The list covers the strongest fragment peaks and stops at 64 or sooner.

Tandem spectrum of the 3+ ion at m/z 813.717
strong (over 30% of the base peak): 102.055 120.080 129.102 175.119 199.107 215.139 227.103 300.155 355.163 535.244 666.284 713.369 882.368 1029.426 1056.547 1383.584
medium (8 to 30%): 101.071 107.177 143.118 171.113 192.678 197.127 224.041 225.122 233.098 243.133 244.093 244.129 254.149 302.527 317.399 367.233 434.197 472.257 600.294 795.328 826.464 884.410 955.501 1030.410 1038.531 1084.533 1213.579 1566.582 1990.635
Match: KVEN[Deamidated]GALLETPEQFSEMTSGDR
Posterior probability: 0.90
Modifications: deamidation on N4
Calculated monoisotopic mass: 2438.1271 Da
Matched intensity: 71%
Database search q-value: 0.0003
From protein: tRNA pseudouridine synthase B (truB, P32732)
Protein positions: 252-273
Measured neutral mass: 2438.129 Da
Fragment ions: 101.071: Q immonium, 102.055: E immonium, 120.080: F immonium, 171.113: int(TP-28), 175.119: y1, 199.107: int(TP), 215.139: int(LE-28), 225.122: int(LE-18), 227.103: int(PE), 243.133: int(LE), 244.093: int(N[Deamidated]GA), 355.163: int(PEQ), 434.197: y4, 535.244: y5, 600.294: b6, 666.284: y6, 713.369: b7, 795.328: y7, 826.464: b8, 882.368: y8, 955.501: b9, 1029.426: y9, 1038.531: b10-18, 1056.547: b10, 1383.584: y12

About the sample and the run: The sample was prepared from Bacillus subtilis subsp. subtilis str. 168. Sample details: strain: 168. enzyme=trypsin. These spectra were measured on Q Exactive.